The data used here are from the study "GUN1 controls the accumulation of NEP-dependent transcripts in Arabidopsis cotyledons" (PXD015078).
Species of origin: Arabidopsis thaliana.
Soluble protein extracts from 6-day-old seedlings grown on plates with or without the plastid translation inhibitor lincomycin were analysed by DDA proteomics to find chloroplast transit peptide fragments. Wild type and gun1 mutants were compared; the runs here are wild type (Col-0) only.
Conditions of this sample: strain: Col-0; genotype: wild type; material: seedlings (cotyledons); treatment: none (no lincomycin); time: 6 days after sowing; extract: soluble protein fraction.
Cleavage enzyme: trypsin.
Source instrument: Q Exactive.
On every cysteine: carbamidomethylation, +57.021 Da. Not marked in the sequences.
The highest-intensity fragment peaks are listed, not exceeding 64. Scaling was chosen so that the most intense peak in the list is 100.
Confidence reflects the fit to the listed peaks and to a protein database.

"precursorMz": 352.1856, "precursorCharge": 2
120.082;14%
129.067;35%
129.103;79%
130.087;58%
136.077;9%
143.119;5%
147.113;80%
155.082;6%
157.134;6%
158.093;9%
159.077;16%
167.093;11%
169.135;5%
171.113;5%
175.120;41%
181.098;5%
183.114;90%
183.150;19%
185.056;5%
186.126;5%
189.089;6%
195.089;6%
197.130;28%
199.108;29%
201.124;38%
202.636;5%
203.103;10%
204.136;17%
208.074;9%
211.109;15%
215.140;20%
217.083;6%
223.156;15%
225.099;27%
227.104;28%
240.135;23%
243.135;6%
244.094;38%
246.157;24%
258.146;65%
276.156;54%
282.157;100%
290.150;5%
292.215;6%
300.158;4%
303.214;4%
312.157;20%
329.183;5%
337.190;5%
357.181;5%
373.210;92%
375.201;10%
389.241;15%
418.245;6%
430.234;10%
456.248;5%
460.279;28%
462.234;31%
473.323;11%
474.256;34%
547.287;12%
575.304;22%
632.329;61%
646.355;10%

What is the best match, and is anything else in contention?
  AGDAIEK [0.99]

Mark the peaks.
129.067 [b2], 129.103 [y1-H2O], 130.087 [y1-NH3], 147.113 [y1], 244.094 [b3], 258.146 [y2-H2O], 276.156 [y2], 300.158 [DAI internal], 357.181 [GDAI internal], 389.241 [y3], 460.279 [y4], 575.304 [y5], 632.329 [y6]